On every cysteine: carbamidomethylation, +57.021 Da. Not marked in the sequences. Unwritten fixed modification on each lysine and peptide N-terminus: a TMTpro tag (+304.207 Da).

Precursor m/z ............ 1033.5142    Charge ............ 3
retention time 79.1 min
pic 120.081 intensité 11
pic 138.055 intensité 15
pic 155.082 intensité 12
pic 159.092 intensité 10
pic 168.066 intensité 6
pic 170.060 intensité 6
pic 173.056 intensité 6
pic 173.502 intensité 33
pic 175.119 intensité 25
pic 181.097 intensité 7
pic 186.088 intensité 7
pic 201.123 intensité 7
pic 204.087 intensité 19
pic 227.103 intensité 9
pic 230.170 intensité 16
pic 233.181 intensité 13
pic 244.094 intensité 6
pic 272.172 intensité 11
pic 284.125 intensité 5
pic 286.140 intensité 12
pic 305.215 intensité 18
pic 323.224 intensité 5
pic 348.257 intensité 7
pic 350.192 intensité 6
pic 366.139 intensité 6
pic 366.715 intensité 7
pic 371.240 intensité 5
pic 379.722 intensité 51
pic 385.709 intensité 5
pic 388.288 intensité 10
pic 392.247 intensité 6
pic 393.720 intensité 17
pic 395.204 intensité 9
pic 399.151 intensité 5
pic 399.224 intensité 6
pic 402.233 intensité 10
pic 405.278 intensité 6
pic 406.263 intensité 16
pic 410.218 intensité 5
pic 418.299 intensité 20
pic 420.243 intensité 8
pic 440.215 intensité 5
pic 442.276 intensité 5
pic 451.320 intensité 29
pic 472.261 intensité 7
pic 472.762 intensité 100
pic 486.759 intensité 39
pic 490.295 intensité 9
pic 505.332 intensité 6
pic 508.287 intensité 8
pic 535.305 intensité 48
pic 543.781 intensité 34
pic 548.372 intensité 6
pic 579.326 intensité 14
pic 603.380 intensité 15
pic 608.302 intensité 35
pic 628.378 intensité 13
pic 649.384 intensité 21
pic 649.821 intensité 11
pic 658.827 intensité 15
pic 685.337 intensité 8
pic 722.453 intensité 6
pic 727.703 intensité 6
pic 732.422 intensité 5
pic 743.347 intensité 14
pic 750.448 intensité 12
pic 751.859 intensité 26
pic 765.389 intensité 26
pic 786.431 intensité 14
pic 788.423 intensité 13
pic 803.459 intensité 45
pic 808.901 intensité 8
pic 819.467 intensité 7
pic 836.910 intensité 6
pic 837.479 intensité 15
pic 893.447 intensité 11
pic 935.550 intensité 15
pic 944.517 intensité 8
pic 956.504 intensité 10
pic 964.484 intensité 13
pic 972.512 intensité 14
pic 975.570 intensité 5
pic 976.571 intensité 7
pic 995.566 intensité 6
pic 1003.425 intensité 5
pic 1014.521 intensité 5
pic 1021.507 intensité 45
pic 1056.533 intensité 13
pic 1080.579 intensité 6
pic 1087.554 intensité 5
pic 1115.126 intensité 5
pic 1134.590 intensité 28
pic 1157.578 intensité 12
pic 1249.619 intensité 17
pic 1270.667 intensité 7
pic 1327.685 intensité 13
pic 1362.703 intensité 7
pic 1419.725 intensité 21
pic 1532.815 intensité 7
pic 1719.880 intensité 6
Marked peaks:
175.119 → y1 +R
395.204 → y3 +GY
508.287 → y4 +L
579.326 → y5 +A
765.389 → y7 +GE
893.447 → y8 +Q
964.484 → y9 +A
1021.507 → y10 +G
1134.590 → y11 +I
1249.619 → y12 +D
1362.703 → y13 +L
1419.725 → y14 +G
1532.815 → y15 +L
406.263 → b1 +T
535.305 → b2 +E
786.431 → b5-CH4SO
972.512 → b6-CH4SO
286.140 → int. DLG
399.224 → int. DLGL
159.092 → imm W
305.215 → intact tag
Best hit: TEPM(ox)AWNETADLGLDIGAQGEALGYR - 90%
Modifications: oxidation on M4 | Chemical formula: C128[13C]7H209N33[15N]2O46S | Calculated monoisotopic mass: 3097.4987 Da | Error: +7.1 ppm | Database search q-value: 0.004 | Taxon: Rattus norvegicus | Precursor neutral mass: 3097.521 Da

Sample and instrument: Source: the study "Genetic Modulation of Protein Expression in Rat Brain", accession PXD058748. Taxonomy: Rattus norvegicus. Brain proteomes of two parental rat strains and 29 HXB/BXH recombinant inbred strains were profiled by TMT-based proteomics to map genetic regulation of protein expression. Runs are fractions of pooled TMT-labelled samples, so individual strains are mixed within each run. Sample details: material: whole brain. The peptides result from digestion with trypsin. Which instrument and fragmentation? Orbitrap Fusion and HCD.